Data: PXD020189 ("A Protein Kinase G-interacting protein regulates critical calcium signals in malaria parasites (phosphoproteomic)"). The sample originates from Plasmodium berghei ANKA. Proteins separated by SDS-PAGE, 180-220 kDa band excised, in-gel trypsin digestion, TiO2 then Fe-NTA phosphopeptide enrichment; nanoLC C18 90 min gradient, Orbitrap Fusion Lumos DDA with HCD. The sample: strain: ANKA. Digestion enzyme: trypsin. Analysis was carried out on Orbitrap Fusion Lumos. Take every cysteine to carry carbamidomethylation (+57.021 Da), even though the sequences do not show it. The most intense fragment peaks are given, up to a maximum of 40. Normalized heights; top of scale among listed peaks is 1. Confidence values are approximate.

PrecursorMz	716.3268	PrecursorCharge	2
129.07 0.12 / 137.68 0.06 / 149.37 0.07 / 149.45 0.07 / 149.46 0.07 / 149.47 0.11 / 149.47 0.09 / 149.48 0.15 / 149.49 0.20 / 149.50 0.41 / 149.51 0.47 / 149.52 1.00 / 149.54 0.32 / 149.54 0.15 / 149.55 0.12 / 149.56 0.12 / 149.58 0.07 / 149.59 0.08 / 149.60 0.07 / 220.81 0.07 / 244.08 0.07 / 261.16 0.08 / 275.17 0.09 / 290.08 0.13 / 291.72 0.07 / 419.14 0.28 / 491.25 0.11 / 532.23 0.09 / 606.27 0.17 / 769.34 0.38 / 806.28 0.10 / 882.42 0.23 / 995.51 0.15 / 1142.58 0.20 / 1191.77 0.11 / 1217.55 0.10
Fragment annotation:
y(2) +QK	275.17
y(4) +SE	491.25
y(5) +D	606.27
y(6) +Y	769.34
y(7) +L	882.42
y(8) +L	995.51
y(9) +F	1142.58
b(2) +EC	290.08
b(3)-H2O	419.14
b(4)-H2O	532.23
Candidate: ECFLLYDSEQK, probability 0.99
Elemental formula: C63H94N14O22S | Mass error: +0.2 ppm | Intensity explained: 30% | Backbone bonds with an ion: 7 of 10 | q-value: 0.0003 | Organism: Plasmodium berghei | Observed mass: 1430.639 Da | Order not shown by the fragments: E1-C2, S8-E9, Q10-K11